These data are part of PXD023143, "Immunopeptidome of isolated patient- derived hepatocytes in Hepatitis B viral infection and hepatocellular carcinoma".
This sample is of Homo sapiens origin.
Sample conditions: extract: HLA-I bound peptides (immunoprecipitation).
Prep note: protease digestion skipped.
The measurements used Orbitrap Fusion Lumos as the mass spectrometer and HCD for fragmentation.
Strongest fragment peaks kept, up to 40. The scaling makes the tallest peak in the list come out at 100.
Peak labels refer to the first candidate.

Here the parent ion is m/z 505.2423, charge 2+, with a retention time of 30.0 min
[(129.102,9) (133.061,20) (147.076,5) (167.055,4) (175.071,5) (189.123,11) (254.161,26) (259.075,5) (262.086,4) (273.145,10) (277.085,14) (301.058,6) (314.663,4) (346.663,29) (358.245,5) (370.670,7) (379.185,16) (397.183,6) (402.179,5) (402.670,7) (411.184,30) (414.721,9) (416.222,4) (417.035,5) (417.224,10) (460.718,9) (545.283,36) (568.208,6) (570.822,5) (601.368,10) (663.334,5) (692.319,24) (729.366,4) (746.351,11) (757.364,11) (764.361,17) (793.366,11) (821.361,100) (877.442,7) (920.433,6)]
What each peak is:
ion	m/z
y2+	189.123
b2+	254.161
M[+15.9949]E-H2O internal	259.075
b4++	273.145
M[+15.9949]E internal	277.085
b5++	346.663
b6-H2O++	402.179
b6-NH3++	402.670
b6++	411.184
b3+	417.224
b7++	460.718
b4+	545.283
YQM[+15.9949]E internal	568.208
b5+	692.319
b6-CH4SO+	757.364
a6+	793.366
b6+	821.361
b7+	920.433
Putative peptide: RPYQM[+15.9949]EVA
Match confidence: very strong, 99%
Monoisotopic mass: 1008.4699 Da
Precursor mass error: +0.2 ppm
Protein match: Interferon-induced helicase C domain-containing protein 1 (IFIH1, Q9BYX4)
Protein positions: 309-316
Observed mass: 1008.470 Da
Order not shown by the fragments: R1-P2